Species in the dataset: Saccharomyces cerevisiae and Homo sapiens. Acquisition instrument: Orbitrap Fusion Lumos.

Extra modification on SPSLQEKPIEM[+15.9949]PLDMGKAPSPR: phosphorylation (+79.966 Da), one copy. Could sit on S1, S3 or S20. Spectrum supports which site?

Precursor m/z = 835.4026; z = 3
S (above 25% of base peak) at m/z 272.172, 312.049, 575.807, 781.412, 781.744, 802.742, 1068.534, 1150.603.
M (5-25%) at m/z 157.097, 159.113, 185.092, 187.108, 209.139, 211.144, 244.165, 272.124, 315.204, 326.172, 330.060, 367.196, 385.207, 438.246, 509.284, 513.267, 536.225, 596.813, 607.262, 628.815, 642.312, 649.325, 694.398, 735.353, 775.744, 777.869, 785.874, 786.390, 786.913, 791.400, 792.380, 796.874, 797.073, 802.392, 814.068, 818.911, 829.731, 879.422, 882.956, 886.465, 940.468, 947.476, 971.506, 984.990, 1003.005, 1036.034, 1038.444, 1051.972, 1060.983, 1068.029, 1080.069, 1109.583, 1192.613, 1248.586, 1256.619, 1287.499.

Site: S20. Peptide: SPSLQEKPIEM[+15.9949]PLDMGKAPS[+79.9663]PR. Localization to S20 is in line with b5 at 513.267, y7 at 792.380 and b11 at 1256.619; localization to S3 is not. Putting the modification on S20 matches b5 at 513.267, y7 at 792.380 and b11 at 1256.619; putting it on S1 does not.

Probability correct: 99%
Marked peaks: 157.097 -> a2, 185.092 -> b2, 211.144 -> int. PI, 272.124 -> b3, 272.172 -> y2, 326.172 -> int. PLD, 367.196 -> b4-18, 385.207 -> b4, 438.246 -> y4-98, 509.284 -> y5-98, 513.267 -> b5, 536.225 -> y4, 575.807 -> y11-98^2, 607.262 -> y5, 628.815 -> b11^2, 642.312 -> b6, 649.325 -> y12-98^2, 694.398 -> y7-98, 735.353 -> y6, 791.400 -> b14^2, 792.380 -> y7, 802.742 -> precursor-98^3, 814.068 -> precursor-64^3, 818.911 -> y15-98^2, 829.731 -> precursor-17^3, 882.956 -> y16-98^2, 940.468 -> y9-98, 947.476 -> y17-98^2, 984.990 -> b18^2, 1038.444 -> y9, 1051.972 -> y18-17^2, 1068.029 -> b20-98^2, 1068.534 -> b20-98^2 isotope, 1109.583 -> b10, 1150.603 -> y11-98, 1192.613 -> b11-64, 1248.586 -> y11, 1256.619 -> b11